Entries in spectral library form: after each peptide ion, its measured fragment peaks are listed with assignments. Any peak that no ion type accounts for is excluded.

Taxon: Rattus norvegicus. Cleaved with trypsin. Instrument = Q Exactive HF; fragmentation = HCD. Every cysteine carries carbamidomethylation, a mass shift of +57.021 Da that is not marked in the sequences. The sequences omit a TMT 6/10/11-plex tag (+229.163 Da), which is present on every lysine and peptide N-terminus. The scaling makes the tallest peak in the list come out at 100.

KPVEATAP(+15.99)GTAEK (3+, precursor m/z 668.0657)
159.076 6 (internal GT)
171.076 4 (internal P(+15.99)G)
230.170 48 (cleaved tag)
272.125 9 (internal P(+15.99)GT)
294.220 8 (b1++)
376.277 21 (y1)
392.281 4 (b3++)
415.235 12 (y6-H2O++)
424.240 44 (y6++)
456.801 21 (b4++)
459.764 8 (y7++)
492.319 23 (b5++)
505.321 17 (y2)
533.837 14 (b6-H2O++)
534.331 5 (b6-NH3++)
542.842 58 (b6++)
559.330 15 (y3-NH3)
569.361 20 (b7-H2O++)
569.855 9 (b7-NH3++)
576.356 24 (y3)
578.362 64 (b7++)
587.428 19 (b1)
662.061 12 (parent-H2O+++)
663.388 6 (b9++)
677.402 9 (y4)
734.424 22 (y5)
847.473 100 (y6)
912.596 6 (b4)
918.511 15 (y7)
1001.547 10 (y8-H2O)
1019.557 8 (y8)
1084.679 8 (b6)
1155.713 23 (b7)
1415.758 10 (y12)
Assignment confidence: probable

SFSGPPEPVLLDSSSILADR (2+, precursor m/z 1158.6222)
112.087 3 (imm R-NH3)
120.081 3 (imm F)
155.082 3 (internal GP)
158.093 3 (y1-NH3)
175.119 86 (y1)
230.171 35 (cleaved tag)
273.120 3 (y2-NH3)
289.208 7 (a1)
290.145 7 (y2)
317.203 31 (b1)
324.159 4 (internal PPE)
344.158 3 (y3-NH3)
361.184 10 (y3)
436.278 10 (a2)
446.261 4 (b2-H2O)
457.244 4 (y4-NH3)
464.272 35 (b2)
474.268 11 (y4)
523.309 9 (a3)
533.294 3 (b3-H2O)
551.304 56 (b3)
580.330 7 (a4)
587.351 3 (y5)
590.321 6 (b4-H2O)
608.325 82 (b4)
674.389 5 (y6)
693.389 3 (y13++)
705.378 17 (b5)
761.411 6 (y7)
830.441 3 (y8-H2O)
848.449 100 (y8)
854.960 34 (y16++)
883.474 3 (y17++)
903.474 11 (a7)
931.474 80 (b7)
963.475 20 (y9)
1076.561 14 (y10)
1099.603 4 (a9)
1127.595 21 (b9)
1149.620 52 (parent-H2O++)
1189.637 17 (y11)
1240.679 17 (b10)
1353.761 12 (b11)
1385.765 65 (y13)
1468.794 41 (b12)
1514.820 5 (y14)
1555.827 3 (b13)
1611.863 21 (y15)
1691.899 3 (y16-NH3)
1708.920 35 (y16)
1729.899 3 (b15)
1765.929 24 (y17)
1842.987 5 (b16)
1852.978 16 (y18)
1956.050 3 (b17)
2000.032 7 (y19)
2142.117 18 (b19)
Assignment confidence: secure

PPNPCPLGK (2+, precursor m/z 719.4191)
230.171 100 (cleaved tag)
327.227 3 (b1)
376.276 28 (y1)
433.298 9 (y2)
510.321 6 (a3)
538.320 23 (b3)
643.439 17 (y4)
710.907 16 (parent-NH3++)
795.402 9 (b5)
803.476 3 (y5)
900.523 28 (y6)
997.541 3 (y7-NH3)
1014.558 4 (y7)
1044.548 5 (b8-H2O)
1111.622 19 (y8)
Assignment confidence: secure

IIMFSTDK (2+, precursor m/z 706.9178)
120.081 20 (imm F)
230.171 100 (cleaved tag)
315.260 26 (a1)
343.255 57 (b1)
376.276 64 (y1)
428.346 5 (a2)
456.340 29 (b2)
587.379 23 (b3)
592.351 7 (y3)
679.381 20 (y4)
734.451 10 (b4)
821.482 6 (b5)
826.452 17 (y5)
922.524 4 (b6)
939.474 3 (y6-H2O)
957.496 24 (y6)
1037.561 16 (b7)
1070.576 30 (y7)
Assignment confidence: secure